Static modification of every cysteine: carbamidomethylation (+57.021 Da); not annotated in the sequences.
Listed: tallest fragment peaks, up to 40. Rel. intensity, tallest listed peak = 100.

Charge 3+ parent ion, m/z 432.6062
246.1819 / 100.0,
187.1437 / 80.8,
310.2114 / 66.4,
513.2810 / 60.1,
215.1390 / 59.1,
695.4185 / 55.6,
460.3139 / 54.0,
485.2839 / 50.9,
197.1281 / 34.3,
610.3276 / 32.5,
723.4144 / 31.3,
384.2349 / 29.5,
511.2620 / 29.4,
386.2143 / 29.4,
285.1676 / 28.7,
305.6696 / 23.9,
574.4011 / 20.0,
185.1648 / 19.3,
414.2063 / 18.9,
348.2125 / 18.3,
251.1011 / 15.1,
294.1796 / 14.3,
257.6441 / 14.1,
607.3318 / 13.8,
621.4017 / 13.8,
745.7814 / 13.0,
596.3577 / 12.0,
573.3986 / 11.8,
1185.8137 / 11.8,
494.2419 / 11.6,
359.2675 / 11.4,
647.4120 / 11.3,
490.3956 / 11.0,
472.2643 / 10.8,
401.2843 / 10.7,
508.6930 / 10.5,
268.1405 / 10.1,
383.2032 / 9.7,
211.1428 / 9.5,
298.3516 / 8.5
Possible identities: {"VQREPLLTLVK": "99%"}
Formula: C59H106N16O16 | Calculated monoisotopic mass: 1294.7973 Da | Explained intensity: 46% | Cleavages seen: 7 of 10 | Order not shown by the fragments: V1-R3, V10-K11
Annotation:
mz,ion
246.1819,y2
305.6696,b5++
359.2675,y3
383.2032,internal REP
384.2349,b3
460.3139,y4
485.2839,a4
511.2620,internal QREP
513.2810,b4
573.3986,y5
610.3276,b5
695.4185,a6
723.4144,b6

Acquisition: The sample originates from Homo sapiens. Sample conditions: strain: SupT1; material: Flag immunoprecipitate from cell lysate. Peptides were generated by digestion with trypsin. The mass spectrometer was Q Exactive. Peaks come from MaxQuant's processed lists, in which most multiply charged fragments are given as 1+.